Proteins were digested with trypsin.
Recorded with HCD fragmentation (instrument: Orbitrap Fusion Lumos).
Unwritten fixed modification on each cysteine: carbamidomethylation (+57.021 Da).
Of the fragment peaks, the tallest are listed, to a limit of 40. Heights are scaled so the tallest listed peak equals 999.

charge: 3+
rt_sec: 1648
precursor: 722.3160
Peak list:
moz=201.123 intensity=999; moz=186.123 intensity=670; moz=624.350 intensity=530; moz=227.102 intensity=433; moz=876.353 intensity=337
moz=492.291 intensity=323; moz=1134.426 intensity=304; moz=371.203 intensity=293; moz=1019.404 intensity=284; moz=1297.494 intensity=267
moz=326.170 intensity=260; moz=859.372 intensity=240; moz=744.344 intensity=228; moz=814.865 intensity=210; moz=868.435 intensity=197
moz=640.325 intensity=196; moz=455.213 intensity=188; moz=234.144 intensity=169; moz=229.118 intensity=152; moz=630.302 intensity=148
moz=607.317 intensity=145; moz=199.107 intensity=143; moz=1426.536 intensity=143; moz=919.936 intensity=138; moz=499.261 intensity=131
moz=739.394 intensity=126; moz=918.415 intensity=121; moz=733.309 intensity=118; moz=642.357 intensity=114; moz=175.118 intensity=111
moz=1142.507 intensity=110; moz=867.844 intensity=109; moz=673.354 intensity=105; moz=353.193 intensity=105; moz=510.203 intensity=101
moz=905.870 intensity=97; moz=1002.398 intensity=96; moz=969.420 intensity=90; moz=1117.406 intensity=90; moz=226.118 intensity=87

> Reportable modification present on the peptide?
The answer is no.

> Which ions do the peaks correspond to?
234.144 is y2 +SK, 371.203 is y3 +H, 499.261 is y4 +Q, 630.302 is y5 +M, 744.344 is y6 +N, 859.372 is y7 +D, 1019.404 is y8 +C, 510.203 is y8++, 1134.426 is y9 +D, 1297.494 is y10 +Y, 1426.536 is y11 +E, 876.353 is y14++ +PEV, 229.118 is b2 +DI, 640.325 is b6, 739.394 is b7 +V, 868.435 is b8 +E, 353.193 is y3-H2O, 1117.406 is y9-NH3, 867.844 is y14-NH3++, 199.107 is b4-NH3++, 201.123 is a2, 186.123 is int(GK), 227.102 is int(PE), 326.170 is int(PEV), 455.213 is int(PEVE)

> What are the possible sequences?
DIGKPEVEYDCDNMQHSK
Reliability: almost certain

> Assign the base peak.
The identity of the m/z 201.123 peak is a2: the first 2 residues (DI), charge 1+, minus CO.

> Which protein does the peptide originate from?
E3 ubiquitin-protein ligase TRIM33 (Trim33, Q99PP7), residues 948 to 965.